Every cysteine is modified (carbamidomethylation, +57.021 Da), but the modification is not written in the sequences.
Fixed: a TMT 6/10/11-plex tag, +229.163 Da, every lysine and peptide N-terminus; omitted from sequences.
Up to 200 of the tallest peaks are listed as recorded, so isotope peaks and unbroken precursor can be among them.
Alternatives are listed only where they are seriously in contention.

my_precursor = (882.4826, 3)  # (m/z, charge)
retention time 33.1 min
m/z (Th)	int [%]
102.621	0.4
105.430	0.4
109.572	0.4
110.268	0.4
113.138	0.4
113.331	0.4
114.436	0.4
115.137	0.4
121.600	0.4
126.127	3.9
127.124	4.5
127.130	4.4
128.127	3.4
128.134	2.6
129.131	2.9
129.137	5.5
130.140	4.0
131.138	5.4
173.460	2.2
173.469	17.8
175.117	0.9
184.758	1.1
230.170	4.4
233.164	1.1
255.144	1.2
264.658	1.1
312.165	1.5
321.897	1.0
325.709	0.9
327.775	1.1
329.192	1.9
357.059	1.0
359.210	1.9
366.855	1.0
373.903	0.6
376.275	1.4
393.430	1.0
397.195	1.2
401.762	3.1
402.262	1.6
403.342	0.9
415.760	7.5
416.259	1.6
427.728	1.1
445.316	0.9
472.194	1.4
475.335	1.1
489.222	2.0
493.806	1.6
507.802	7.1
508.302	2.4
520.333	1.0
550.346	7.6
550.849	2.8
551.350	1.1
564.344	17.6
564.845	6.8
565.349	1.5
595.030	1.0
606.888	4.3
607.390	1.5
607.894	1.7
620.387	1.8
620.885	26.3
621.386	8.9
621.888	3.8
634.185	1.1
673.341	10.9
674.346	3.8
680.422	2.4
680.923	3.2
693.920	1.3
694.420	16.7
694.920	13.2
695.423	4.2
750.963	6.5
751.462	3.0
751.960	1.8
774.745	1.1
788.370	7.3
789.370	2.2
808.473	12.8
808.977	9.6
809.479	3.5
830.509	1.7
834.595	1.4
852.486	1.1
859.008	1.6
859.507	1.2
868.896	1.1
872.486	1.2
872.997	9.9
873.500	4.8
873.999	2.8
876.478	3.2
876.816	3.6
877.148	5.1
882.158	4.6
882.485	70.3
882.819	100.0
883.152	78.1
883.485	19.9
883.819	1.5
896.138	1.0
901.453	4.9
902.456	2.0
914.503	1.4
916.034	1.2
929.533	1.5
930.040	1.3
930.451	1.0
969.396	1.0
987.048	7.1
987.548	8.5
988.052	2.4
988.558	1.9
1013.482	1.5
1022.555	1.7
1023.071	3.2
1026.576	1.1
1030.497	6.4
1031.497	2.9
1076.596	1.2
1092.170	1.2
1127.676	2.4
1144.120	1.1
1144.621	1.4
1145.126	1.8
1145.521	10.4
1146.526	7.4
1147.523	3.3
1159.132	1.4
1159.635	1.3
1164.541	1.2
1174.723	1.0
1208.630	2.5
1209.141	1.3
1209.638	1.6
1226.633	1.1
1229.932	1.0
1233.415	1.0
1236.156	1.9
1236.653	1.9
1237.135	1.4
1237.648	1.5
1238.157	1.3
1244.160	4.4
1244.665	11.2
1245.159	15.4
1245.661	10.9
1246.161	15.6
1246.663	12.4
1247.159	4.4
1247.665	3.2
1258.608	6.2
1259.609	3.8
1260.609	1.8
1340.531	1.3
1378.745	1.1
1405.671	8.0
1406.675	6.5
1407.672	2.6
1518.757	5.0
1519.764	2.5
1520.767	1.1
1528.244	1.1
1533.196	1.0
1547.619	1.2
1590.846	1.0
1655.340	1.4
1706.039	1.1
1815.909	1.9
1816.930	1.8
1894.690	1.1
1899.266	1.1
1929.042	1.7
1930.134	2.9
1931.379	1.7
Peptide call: ENKPSIIFIDEIDALCGPR
Chance of being right: 0.99
Chemical formula: C112[13C]8H195N27[15N]2O35S | Monoisotopic mass: 2644.4300 Da | Matched intensity: 75% | Bonds covered: 15 of 18 | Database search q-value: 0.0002 | Protein: vesicle-fusing ATPase (CTHT_0018520, G0S2U5) | Taxon: Chaetomium thermophilum | Precursor neutral mass: 2644.426 Da
Labelled peaks: 175.12 [y1], 329.19 [y3], 489.22 [y4], 673.34 [y6], 788.37 [y7], 901.45 [y8], 1030.50 [y9], 1145.52 [y10], 1258.61 [y11], 1405.67 [y12], 1518.76 [y13], 1815.91 [y16], 1144.12 [y18++], 359.21 [b1], 830.51 [b3], 415.76 [b3++], 507.80 [b5++], 1127.68 [b6], 564.34 [b6++], 620.89 [b7++], 694.42 [b8++], 750.96 [b9++], 808.47 [b10++], 873.00 [b11++], 929.53 [b12++], 987.05 [b13++], 1022.56 [b14++], 1159.13 [b16++], 1236.16 [b18++], 255.14 [y2-NH3], 312.17 [y3-NH3], 472.19 [y4-NH3], 1013.48 [y9-NH3], 876.48 [parent-H2O+++], 882.49 [parent+++], 230.17 [whole tag], 126.13 [reporter ion], 127.12 [reporter ion], 127.13 [reporter ion], 128.13 [reporter ion], 128.13 [reporter ion], 129.13 [reporter ion], 129.14 [reporter ion], 130.14 [reporter ion], 131.14 [reporter ion], 416.26 [b3++ isotope], 508.30 [b5++ isotope], 564.85 [b6++ isotope], 565.35 [b6++ 2nd isotope], 621.39 [b7++ isotope], 621.89 [b7++ 2nd isotope], 674.35 [y6 isotope], 694.92 [b8++ isotope], 695.42 [b8++ 2nd isotope], 751.46 [b9++ isotope], 751.96 [b9++ 2nd isotope], 789.37 [y7 isotope], 808.98 [b10++ isotope], 809.48 [b10++ 2nd isotope], 873.50 [b11++ isotope], 874.00 [b11++ 2nd isotope], 876.82 [parent-H2O+++ isotope], 877.15 [parent-H2O+++ 2nd isotope], 882.82 [parent+++ isotope], 883.15 [parent+++ 2nd isotope], 883.49 [parent+++ 3rd isotope], 902.46 [y8 isotope], 930.04 [b12++ isotope], 987.55 [b13++ isotope], 988.05 [b13++ 2nd isotope], 988.56 [b13++ 3rd isotope], 1031.50 [y9 isotope], 1144.62 [y18++ isotope], 1145.13 [y18++ 2nd isotope], 1146.53 [y10 isotope], 1147.52 [y10 2nd isotope], 1159.64 [b16++ isotope], 1236.65 [b18++ isotope], 1259.61 [y11 isotope], 1260.61 [y11 2nd isotope], 1406.68 [y12 isotope], 1407.67 [y12 2nd isotope], 1519.76 [y13 isotope], 1520.77 [y13 2nd isotope]

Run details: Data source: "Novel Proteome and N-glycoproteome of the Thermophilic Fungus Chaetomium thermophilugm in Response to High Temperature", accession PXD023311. The sample under study is from Thermochaetoides thermophila. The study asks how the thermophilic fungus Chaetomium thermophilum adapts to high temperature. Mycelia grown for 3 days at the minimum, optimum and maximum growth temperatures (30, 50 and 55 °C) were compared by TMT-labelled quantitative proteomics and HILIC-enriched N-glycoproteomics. Sample conditions: strain: CGMCC 3.17990; material: mycelium; medium: CCM medium; time: 3 days growth; temperature: 30, 50 and 55 °C mixed in one TMT set; fraction: 3. Enzymatic digestion was performed using trypsin. Instrument = Q Exactive Plus; fragmentation = HCD.